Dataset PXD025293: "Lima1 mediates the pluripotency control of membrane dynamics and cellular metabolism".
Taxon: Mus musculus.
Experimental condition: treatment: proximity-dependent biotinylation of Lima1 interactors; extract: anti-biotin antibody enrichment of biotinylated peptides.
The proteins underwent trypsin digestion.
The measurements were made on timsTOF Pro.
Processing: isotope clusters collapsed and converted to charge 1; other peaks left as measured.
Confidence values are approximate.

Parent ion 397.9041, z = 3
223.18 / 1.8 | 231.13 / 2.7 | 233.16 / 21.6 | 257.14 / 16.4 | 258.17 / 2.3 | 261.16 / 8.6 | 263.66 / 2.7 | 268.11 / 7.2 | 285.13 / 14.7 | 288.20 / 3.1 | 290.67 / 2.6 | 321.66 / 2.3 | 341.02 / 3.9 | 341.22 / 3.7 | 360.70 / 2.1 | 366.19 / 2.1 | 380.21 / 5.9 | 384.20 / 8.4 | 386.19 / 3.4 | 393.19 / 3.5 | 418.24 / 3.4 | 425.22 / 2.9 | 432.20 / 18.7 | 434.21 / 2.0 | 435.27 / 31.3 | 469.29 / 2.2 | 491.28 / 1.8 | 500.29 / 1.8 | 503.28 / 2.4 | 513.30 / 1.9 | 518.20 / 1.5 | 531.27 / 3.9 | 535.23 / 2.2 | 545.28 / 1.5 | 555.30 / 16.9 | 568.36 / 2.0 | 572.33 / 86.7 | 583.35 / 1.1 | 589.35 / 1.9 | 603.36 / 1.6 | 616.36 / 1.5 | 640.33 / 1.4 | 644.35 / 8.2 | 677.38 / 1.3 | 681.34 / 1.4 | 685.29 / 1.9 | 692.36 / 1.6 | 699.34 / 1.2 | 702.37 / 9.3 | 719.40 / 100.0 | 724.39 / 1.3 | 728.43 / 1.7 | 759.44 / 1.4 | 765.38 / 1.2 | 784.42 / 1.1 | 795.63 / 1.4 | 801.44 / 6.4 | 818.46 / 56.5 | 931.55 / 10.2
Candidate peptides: no confident match
Neutral mass: 1190.690 Da